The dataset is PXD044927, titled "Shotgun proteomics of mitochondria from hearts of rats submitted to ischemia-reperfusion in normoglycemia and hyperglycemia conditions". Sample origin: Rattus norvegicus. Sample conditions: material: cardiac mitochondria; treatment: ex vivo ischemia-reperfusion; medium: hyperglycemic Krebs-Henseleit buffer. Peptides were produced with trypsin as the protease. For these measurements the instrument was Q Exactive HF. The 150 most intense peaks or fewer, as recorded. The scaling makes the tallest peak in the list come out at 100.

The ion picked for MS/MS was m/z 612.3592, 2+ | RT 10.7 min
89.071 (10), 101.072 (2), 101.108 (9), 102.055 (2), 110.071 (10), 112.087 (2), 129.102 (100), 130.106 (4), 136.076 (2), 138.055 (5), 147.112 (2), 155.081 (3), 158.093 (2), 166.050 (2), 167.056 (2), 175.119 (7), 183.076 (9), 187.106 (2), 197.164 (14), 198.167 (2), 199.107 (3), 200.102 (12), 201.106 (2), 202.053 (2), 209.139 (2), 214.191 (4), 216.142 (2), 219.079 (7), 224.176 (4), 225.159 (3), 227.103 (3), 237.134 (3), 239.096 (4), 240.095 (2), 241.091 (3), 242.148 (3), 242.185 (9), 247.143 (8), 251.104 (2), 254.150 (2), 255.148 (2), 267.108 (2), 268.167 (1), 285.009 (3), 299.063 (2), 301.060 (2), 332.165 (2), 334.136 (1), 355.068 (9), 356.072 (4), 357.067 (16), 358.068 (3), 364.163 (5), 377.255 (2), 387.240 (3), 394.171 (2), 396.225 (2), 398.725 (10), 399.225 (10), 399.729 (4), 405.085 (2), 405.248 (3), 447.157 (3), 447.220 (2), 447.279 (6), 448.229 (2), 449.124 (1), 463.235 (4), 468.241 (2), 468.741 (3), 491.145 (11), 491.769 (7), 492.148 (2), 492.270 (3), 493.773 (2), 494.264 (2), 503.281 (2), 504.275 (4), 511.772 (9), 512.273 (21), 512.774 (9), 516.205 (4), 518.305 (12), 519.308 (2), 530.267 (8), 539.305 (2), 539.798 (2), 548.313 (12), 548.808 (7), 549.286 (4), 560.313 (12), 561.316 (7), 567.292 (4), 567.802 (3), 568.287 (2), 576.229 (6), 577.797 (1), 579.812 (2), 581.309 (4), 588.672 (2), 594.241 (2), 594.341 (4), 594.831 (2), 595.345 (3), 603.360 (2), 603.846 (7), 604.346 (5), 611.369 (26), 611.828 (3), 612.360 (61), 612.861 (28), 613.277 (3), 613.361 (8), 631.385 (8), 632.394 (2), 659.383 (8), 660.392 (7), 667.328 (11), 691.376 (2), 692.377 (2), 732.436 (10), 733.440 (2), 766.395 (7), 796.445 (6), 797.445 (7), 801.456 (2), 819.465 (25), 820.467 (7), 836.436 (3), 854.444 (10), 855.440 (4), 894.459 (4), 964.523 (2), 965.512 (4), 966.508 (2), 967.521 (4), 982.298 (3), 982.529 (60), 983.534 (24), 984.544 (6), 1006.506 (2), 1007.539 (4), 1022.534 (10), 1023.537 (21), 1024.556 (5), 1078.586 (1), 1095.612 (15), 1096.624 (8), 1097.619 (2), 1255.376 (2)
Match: KIYSTLAGSRK
Confidence: very high
Could also be: none found
PTMs: none | Theoretical neutral mass: 1222.7034 Da | Precursor error: +0.4 ppm | Backbone bonds with an ion: 7 of 10 | Species: Rattus norvegicus | Measured neutral mass: 1222.704 Da | Order not fixed by the main ion series: A7-R10
What each peak is:
ion	m/z
y1	147.11
y5	518.31
y6	631.39
y7	732.44
y8	819.47
y9	982.53
y9^2	491.77
y10	1095.61
y10^2	548.31
b2	242.19
b3	405.25
b10^2	539.31
y1-H2O	129.10
y8-H2O	801.46
y9-H2O	964.52
y9-NH3	965.51
y10-NH3	1078.59
y10-NH3^2	539.80
b2-H2O	224.18
b2-NH3	225.16
b3-H2O	387.24
a1	101.11
a2	214.19
a3	377.26
precursor-NH3^2	603.85
precursor^2	612.36
internal LAG	242.15
R-NH3 immonium	112.09
Y immonium	136.08
y1-H2O 13C	130.11
y9^2 13C	492.27
y5 13C	519.31
precursor-NH3^2 13C	604.35
precursor^2 13C	612.86
precursor^2 13C2	613.36
y6 13C	632.39
y7 13C	733.44
y8 13C	820.47
y9-NH3 13C	966.51
y9 13C	983.53
y9 13C2	984.54
y10 13C	1096.62
y10 13C2	1097.62
Probable co-eluting peptide: AQPEHVISQGR (2+, m/z 611.32): y1 175.12, b2 200.10, y5 560.31, y6 659.38, y7 796.45, y9 1022.53